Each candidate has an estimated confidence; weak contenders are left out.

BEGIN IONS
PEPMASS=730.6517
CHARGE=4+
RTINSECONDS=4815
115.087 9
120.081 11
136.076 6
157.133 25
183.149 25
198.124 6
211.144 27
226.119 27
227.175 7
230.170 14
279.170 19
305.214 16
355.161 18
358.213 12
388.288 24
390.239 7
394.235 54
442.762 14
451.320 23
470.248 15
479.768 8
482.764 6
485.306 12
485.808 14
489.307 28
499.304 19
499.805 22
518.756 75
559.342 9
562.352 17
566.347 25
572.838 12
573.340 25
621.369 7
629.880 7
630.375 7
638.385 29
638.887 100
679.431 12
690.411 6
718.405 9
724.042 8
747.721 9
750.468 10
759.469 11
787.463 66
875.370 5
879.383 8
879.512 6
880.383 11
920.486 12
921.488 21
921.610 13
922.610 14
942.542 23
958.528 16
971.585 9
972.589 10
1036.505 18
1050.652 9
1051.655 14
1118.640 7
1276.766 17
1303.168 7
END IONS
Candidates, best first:
1. (+304.21)-AMREEN(+0.98)GLK(+304.21)C(+57.02)IEEAIDK(+304.21) [0.85]
2. anything else [0.15]
Modified residues: a TMTpro tag on the N-terminus, deamidation on N6, a TMTpro tag on K9, carbamidomethylation on C10 and a TMTpro tag on K17
Calculated monoisotopic mass: 2918.5663 Da
Intensity explained: 20%
Backbone bonds with an ion: 6 of 16
Peak labels: 451.320 [y1], 566.347 [y2], 679.431 [y3], 750.468 [y4], 879.512 [y5], 942.542 [y11++], 1036.505 [b6], 518.756 [b6++], 724.042 [b13+++], 747.721 [b14+++], 305.214 [tag ion]

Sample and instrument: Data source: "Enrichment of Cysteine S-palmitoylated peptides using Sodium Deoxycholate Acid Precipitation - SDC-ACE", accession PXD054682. Organisms in this study: Acyrthosiphon pisum and Mus musculus. Sample conditions: material: tissue membrane protein fraction (pooled TMT mix of six tissues); tmt channels: kidney, heart, brain, liver, brown adipose tissue, white adipose tissue (2 replicates each), tissue mixture; extract: SDC-ACE enriched de-palmitoylated peptides; method: TMTpro labelling, high pH RP fractionation, Orbitrap Exploris 480, HCD; fraction: high pH fraction 04. Enzyme used for proteolysis: trypsin. These are HCD spectra.